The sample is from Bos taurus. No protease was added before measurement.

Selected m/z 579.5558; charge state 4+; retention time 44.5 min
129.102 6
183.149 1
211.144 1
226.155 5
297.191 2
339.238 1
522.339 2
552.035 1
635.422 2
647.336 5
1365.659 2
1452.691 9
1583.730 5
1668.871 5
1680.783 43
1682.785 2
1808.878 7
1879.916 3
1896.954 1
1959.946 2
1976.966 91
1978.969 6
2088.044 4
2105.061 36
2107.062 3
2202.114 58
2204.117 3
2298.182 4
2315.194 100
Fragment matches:
- y5, 647.336
- y11, 1365.659
- y12, 1452.691
- y13, 1583.730
- y14, 1680.783
- y15, 1808.878
- y16, 1879.916
- y17, 1976.966
- y18, 2105.061
- y19, 2202.114
- b2, 211.144
- b3, 339.238
- b6, 635.422
- b15, 1668.871
- b17, 1896.954
- y17-NH3, 1959.946
- y18-NH3, 2088.044
- a2, 183.149
- prec, 2315.194
- internal-PK, 226.155
- internal-KPA, 297.191
- internal-PKPAK, 522.339
Candidates: {"LPKPAKPMSQMRMATPMLMR": "99%"}
Mods: none
Formula: C99H175N29O24S5
Mass error: -1.2 ppm
Share of listed intensity explained: 94%
Backbone bonds with an ion: 11 of 19